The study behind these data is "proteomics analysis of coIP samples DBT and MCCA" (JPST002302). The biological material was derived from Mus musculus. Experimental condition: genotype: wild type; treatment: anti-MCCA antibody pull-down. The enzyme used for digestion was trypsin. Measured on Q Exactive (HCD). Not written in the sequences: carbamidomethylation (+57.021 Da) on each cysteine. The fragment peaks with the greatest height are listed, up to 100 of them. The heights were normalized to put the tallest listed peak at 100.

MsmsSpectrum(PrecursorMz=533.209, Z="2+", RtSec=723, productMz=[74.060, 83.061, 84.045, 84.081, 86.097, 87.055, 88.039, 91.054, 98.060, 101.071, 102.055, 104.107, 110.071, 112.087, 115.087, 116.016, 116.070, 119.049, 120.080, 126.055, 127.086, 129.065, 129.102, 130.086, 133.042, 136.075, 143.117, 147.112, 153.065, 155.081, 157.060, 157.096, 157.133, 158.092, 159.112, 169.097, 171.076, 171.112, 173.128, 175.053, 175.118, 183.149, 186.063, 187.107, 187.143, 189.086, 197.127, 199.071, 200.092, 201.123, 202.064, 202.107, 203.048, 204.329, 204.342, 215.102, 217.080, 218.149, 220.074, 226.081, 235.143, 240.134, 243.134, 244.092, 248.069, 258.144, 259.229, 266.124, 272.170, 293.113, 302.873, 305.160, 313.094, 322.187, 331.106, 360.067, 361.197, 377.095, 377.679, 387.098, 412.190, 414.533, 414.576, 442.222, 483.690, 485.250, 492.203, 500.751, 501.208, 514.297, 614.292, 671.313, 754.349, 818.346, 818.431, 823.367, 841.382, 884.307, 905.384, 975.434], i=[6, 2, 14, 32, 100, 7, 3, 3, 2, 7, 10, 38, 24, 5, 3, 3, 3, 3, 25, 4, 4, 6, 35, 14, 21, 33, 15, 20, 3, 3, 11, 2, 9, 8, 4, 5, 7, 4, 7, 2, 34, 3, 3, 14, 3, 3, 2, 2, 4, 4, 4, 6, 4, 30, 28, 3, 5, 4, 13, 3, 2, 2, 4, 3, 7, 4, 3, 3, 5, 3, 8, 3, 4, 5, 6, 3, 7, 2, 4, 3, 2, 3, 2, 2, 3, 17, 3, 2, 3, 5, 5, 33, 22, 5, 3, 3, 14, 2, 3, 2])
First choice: CSM[Oxidation]GEYFR (99%)
Molecular formula: C44H64N12O15S2; Theoretical neutral mass: 1064.4056 Da; Share of listed intensity explained: 32%; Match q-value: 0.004; Species: Mus musculus; Peptide ends: one end was not made by the enzyme
Fragment ions:
84.045: imm(E-H2O)
102.055: imm(E)
112.087: imm(R-NH3)
120.080: imm(F)
133.042: a1
136.075: imm(Y)
158.092: y1-NH3
175.118: y1
220.074: a2
248.069: b2
305.160: y2-NH3
322.187: y2
331.106: b3-CH4SO
377.095: b3-H2O
485.250: y3
501.208: prec-CH4SO^2
614.292: y4
671.313: y5
754.349: y6-CH4SO
818.346: y6
841.382: y7-CH4SO
905.384: y7